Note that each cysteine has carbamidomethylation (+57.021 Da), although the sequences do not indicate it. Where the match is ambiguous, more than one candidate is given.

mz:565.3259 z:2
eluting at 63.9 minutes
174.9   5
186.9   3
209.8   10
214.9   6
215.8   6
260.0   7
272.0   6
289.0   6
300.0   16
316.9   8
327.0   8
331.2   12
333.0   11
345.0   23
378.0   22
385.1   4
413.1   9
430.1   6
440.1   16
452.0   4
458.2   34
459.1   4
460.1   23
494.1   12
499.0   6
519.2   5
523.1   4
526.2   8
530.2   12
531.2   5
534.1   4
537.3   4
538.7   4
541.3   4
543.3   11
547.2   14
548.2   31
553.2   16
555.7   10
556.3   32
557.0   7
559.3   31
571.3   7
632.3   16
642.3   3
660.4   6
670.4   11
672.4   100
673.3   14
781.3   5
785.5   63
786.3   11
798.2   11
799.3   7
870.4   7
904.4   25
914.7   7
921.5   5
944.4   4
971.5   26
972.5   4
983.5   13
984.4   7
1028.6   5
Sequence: TGGELIVEALK (99%)
Elemental formula: C50H88N12O17 | Calculated mass: 1128.6390 Da | Error: -1.6 ppm | Matched intensity: 60% | Bond coverage: 9 of 10 | Precursor neutral mass: 1128.637 Da | Order taken from the database: G3-E4
Assigned peaks: 260.0 y2, 327.0 b4-H2O, 331.2 y3, 345.0 b4, 440.1 b5-H2O, 458.2 b5, 459.1 b5 isotope, 460.1 y4, 541.3 y5-H2O, 543.3 a6, 553.2 b6-H2O, 556.3 p-H2O++, 559.3 y5, 571.3 b6, 642.3 a7, 670.4 b7, 672.4 y6, 673.3 y6 isotope, 781.3 b8-H2O, 785.5 y7, 799.3 b8, 870.4 b9, 971.5 y9, 972.5 y9 isotope, 983.5 b10, 984.4 b10 isotope, 1028.6 y10

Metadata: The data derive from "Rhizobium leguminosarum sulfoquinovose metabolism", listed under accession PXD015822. Sample species: Rhizobium cf. leguminosarum. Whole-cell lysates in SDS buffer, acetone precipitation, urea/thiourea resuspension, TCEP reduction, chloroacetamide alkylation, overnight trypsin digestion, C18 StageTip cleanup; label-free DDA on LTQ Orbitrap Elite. Conditions of this sample: material: whole cell lysate; treatment: sulfoquinovose. The protease here was trypsin. These are CID spectra acquired on LTQ Orbitrap Elite. MS2 resolution: low (0.5 m/z tolerance).